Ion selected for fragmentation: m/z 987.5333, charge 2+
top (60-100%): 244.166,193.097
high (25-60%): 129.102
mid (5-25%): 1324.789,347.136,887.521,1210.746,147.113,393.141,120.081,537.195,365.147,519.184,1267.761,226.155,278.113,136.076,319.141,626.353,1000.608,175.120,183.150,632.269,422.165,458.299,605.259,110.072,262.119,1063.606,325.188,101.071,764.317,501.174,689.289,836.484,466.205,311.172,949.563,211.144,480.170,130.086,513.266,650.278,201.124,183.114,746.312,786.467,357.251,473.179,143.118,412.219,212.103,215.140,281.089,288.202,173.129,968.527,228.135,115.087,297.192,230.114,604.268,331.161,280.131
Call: [Carbamidomethyl]-GSYGDLGGPIITTQVTIPK, medium
Measured neutral mass: 1973.052 Da
Fragment matches:
y2 244.166
y1-H2O 129.102
y13 1324.789
b3-H2O 347.136
y8 887.521
y11 1210.746
y1 147.113
b5 537.195
b3 365.147
b5-H2O 519.184
y12 1267.761
y2-H2O 226.155
Imm-Y 136.076
y9 1000.608
internal PI-CO 183.150
b6-H2O 632.269
b4 422.165
y4 458.299
internal LGGP 325.188
Imm-Q 101.071
b8 764.317
b7-H2O 689.289
internal PI 211.144
y1-NH3 130.086
b6 650.278
internal VT 201.124
internal VT-H2O 183.114
b8-H2O 746.312
y7 786.467
y3 357.251
internal GGP 212.103
internal IT 215.140
internal VT-CO 173.129
internal QV 228.135
internal TQ 230.114
internal TTQ 331.161

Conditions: The study covers Escherichia coli and Homo sapiens. Conditions of this sample: strain: HEK-293; material: cells; method: Q Exactive, data-dependent HCD, unlabeled. The protease here was trypsin. Tandem mass spectra were obtained by HCD.